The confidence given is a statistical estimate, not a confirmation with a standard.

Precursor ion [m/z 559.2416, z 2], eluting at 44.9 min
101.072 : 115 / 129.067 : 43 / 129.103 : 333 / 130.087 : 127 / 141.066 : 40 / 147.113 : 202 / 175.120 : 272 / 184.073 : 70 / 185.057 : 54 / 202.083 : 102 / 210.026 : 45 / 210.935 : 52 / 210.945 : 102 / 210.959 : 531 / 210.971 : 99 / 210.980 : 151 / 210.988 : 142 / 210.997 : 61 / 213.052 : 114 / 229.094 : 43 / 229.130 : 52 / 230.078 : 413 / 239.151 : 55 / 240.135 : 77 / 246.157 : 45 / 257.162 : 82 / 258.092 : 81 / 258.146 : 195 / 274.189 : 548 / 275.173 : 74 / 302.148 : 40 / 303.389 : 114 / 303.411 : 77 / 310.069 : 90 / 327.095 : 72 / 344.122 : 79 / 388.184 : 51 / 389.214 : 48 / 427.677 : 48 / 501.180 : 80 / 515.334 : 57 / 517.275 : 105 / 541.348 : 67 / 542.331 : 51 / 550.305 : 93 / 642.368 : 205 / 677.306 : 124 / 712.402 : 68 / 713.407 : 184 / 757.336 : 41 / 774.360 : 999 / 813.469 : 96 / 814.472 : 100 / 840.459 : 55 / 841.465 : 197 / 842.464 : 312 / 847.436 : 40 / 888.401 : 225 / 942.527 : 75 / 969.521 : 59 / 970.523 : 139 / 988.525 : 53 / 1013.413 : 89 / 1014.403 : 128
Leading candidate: NDNPC(cam)QDVR (0.99)
PTMs: carbamidomethylation on C5; Chemical formula: C42H68N16O18S; Monoisotopic mass: 1116.4618 Da; Error: +6.1 ppm; Share of listed intensity explained: 40%; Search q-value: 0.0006; Measured neutral mass: 1116.469 Da; Cleavage: one end was not made by the enzyme
Annotation: 175.120 is y1, 274.189 is y2, 389.214 is y3, 517.275 is y4, 677.306 is y5, 774.360 is y6, 888.401 is y7, 230.078 is b2, 344.122 is b3, 257.162 is y2-NH3, 757.336 is y6-NH3, 213.052 is b2-NH3, 327.095 is b3-NH3, 202.083 is a2, 501.180 is internal PC(cam)QD, 101.072 is imm(Q)

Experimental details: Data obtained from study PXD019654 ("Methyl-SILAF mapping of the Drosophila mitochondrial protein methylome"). The sample comes from Drosophila melanogaster. Peptides were generated by digestion with trypsin. The method of fragmentation was HCD.